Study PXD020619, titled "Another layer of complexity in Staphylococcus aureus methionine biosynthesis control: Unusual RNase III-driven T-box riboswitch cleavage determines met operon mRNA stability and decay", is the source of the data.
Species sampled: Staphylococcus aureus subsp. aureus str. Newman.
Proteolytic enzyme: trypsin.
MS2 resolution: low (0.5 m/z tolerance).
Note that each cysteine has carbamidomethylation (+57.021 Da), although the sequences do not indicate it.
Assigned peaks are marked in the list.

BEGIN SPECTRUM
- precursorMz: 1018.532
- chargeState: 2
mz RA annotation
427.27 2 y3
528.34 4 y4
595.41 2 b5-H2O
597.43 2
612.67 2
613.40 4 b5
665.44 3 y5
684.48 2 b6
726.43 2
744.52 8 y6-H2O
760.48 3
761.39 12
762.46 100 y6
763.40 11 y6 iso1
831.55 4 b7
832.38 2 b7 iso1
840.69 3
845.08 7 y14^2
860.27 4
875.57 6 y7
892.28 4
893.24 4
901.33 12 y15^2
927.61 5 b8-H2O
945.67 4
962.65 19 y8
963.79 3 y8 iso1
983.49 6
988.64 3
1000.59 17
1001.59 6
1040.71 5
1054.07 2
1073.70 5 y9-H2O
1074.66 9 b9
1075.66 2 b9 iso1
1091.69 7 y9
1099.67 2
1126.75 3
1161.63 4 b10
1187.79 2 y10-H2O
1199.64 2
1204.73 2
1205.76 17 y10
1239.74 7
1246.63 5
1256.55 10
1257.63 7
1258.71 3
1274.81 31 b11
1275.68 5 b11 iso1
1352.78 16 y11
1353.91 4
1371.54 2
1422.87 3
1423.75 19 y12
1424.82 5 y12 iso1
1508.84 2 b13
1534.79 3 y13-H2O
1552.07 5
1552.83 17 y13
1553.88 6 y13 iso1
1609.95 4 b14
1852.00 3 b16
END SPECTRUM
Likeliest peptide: YALK[+8.0142]EAFNESIPHTIER[+10.0083]
Estimated probability: 0.50
Alternatives: YALK[+8.0142]EAFNESIPHTLER[+10.0083] (0.50)
Mass alone cannot separate the I and L versions.
Precursor neutral mass: 2035.049 Da